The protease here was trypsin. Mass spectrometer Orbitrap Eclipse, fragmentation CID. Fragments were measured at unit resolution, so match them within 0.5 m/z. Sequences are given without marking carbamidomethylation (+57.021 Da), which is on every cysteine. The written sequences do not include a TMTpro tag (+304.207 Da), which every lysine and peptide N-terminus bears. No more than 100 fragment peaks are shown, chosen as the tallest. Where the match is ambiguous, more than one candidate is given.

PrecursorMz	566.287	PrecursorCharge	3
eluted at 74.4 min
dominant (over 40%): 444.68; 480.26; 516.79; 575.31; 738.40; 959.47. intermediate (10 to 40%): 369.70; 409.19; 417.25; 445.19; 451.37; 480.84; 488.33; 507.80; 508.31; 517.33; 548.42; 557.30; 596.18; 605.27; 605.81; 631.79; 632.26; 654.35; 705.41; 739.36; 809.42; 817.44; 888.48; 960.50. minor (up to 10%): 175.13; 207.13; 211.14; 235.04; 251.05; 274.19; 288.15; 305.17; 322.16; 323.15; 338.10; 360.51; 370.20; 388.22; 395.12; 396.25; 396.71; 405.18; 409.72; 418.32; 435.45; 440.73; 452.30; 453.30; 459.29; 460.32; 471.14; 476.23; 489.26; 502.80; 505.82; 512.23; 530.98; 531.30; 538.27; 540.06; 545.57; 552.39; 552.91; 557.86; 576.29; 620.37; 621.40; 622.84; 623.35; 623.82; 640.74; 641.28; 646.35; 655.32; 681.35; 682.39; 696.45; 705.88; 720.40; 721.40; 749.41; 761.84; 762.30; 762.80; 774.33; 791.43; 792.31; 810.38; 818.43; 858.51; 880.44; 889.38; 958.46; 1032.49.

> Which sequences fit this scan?
SFDYAAYSAELR
Est. probability: 99%

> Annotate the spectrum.
175.13 → y1+
288.15 → y2+ or y5++
369.70 → y6++
405.18 → y7++
409.19 → b4++
417.25 → y3+
418.32 → y3+ 13C
440.73 → y8++
480.26 → b6++
488.33 → y4+
489.26 → y4+ 13C
557.30 → y5-H2O+
575.31 → y5+
576.29 → y5+ 13C
605.27 → b8++
631.79 → b9-H2O++
654.35 → b3+
655.32 → b3+ 13C
705.41 → b10++
720.40 → y6-H2O+
721.40 → y6-H2O+ 13C
738.40 → y6+
739.36 → y6+ 13C
761.84 → b11++
791.43 → y7-H2O+
792.31 → y7-H2O+ 13C
809.42 → y7+
810.38 → y7+ 13C
817.44 → b4+
818.43 → b4+ 13C
880.44 → y8+
888.48 → b5+
889.38 → b5+ 13C
959.47 → b6+
960.50 → b6+ 13C